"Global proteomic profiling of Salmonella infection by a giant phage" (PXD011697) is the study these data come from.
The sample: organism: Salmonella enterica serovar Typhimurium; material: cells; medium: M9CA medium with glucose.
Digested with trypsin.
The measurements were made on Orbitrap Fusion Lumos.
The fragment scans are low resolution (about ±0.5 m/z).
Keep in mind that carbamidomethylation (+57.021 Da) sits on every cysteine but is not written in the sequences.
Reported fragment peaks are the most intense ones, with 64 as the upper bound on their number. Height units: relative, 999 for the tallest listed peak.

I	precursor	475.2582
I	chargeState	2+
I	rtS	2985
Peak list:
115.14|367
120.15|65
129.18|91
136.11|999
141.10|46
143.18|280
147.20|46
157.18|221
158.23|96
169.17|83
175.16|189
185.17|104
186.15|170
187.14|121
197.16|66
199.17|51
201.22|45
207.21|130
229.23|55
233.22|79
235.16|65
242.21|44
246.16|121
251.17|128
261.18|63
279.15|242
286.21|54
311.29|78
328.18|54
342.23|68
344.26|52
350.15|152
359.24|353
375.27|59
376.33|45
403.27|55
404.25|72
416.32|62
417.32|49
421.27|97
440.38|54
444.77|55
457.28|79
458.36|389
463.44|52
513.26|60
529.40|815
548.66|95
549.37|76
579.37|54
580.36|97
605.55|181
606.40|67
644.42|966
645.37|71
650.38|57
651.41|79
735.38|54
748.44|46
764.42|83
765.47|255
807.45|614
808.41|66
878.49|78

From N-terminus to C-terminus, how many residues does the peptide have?
It contains 9 residues.

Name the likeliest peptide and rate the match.
AAYDAVLAR
How sure: 0.99
Other candidates: none

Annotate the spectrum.
immonium Y: 136.11
y6: 644.42
y5: 529.40
y7: 807.45
y4: 458.36
a2: 115.14
y3: 359.24
b2: 143.18
y1-18: 157.18
y1: 175.16
y2: 246.16
b4: 421.27
y8: 878.49
y6 M+1: 645.37
y3-17: 342.23
y7 M+1: 808.41
y2-17: 229.23
b4-18: 403.27

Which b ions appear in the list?
b2 and b4.

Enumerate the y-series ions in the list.
y1, y2, y3, y4, y5, y6, y7 and y8.

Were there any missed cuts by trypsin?
No site was missed.

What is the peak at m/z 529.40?
The peak at m/z 529.40 comes from y5, that is, the last 5 residues (AVLAR), charge 1+.